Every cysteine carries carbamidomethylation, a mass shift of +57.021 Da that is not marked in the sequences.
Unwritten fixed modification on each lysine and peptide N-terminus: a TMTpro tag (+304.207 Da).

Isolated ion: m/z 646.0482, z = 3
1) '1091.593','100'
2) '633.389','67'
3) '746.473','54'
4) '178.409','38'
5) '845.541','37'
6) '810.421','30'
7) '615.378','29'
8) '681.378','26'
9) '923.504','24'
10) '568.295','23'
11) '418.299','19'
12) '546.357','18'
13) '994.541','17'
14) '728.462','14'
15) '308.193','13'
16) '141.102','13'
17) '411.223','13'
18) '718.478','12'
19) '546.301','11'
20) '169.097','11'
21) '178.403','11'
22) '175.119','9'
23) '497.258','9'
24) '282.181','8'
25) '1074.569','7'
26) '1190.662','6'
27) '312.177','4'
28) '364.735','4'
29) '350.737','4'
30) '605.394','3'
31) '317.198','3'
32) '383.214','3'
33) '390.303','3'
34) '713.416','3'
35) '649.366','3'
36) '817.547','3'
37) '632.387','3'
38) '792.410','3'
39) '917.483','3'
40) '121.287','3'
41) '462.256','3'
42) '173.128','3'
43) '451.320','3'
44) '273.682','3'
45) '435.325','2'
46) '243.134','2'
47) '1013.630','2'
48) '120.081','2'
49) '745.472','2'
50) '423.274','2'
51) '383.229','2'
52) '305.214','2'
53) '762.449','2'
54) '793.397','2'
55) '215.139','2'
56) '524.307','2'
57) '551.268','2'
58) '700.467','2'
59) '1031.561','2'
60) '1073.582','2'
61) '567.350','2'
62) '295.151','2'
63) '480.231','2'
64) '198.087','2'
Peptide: IQSIVPALEIANAHR
Chance of being right: 0.99
Theoretical neutral mass: 1935.1226 Da | Intensity explained: 84% | Bond coverage: 14 of 14 | Neutral mass: 1935.123 Da | Termini: one end was not made by the enzyme
Fragment ions:
175.119  y1+
312.177  y2+
383.214  y3+
497.258  y4+
568.295  y5+
681.378  y6+
810.421  y7+
923.504  y8+
462.256  y8++
994.541  y9+
1091.593  y10+
546.301  y10++
1190.662  y11+
418.299  b1+
546.357  b2+
633.389  b3+
746.473  b4+
845.541  b5+
1013.630  b7+
295.151  y2-NH3+
480.231  y4-NH3+
551.268  y5-NH3+
792.410  y7-H2O+
793.397  y7-NH3+
1073.582  y10-H2O+
1074.569  y10-NH3+
615.378  b3-H2O+
728.462  b4-H2O+
390.303  a1+
605.394  a3+
718.478  a4+
817.547  a5+
141.102  internal-PA-CO
169.097  internal-PA
215.139  internal-LE-CO
243.134  internal-LE
282.181  internal-PAL
411.223  internal-PALE
524.307  internal-PALEI
305.214  tag ion

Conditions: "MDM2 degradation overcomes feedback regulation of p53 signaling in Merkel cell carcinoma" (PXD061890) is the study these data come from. The sample is from Homo sapiens. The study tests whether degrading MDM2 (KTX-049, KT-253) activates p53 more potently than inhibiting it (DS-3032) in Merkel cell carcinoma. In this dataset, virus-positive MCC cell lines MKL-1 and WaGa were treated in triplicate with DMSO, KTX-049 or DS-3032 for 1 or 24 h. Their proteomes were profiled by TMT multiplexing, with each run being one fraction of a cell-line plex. Digest: trypsin. Peptides were fragmented with HCD and the spectra were recorded on Orbitrap Fusion Lumos.